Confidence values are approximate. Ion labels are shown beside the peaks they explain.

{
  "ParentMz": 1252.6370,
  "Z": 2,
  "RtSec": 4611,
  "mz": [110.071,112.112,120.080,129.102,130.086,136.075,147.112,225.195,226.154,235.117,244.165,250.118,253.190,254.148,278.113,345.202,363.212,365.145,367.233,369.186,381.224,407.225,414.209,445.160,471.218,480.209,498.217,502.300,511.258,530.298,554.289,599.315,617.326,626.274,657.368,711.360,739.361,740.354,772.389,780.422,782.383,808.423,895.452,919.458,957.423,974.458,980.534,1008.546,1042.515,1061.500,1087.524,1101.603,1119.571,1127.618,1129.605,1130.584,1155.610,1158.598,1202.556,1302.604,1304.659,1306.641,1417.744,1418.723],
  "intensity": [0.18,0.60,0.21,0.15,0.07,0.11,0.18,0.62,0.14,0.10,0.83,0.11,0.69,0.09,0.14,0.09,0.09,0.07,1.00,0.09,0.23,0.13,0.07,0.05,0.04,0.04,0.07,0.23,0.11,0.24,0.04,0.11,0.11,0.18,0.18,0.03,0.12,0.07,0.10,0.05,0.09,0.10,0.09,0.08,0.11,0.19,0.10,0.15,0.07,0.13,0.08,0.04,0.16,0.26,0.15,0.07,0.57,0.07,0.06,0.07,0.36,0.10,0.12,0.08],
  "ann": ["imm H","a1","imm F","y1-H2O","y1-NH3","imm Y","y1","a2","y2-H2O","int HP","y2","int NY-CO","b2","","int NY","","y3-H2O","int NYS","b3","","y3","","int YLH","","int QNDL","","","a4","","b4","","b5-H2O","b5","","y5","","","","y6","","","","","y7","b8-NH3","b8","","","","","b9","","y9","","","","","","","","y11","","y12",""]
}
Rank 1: [Delta:H(2)C(2)]-ILNYSQNDLIGQSLFDYLHPK
Probability correct: 0.90
Runners-up: none
PTMs: an acetaldehyde adduct on the N-terminus
Theoretical neutral mass: 2503.2747 Da
Mass error: -6.1 ppm
Explained intensity: 70%
Backbone bonds with an ion: 14 of 20
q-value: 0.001
From protein: Basic helix-loop-helix ARNT-like protein 1 (BMAL1, O00327)
Location: 179-199
Protein's organism: Homo sapiens
Measured neutral mass: 2503.259 Da
Stretches of unproven order: I1-L2, Q6-D8, G11-Q12, S13-L14, Y17-L18

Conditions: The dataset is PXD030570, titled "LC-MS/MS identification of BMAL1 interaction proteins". Sample species: Homo sapiens. The sample was digested using trypsin. Fragmentation by HCD; spectra measured on Q Exactive.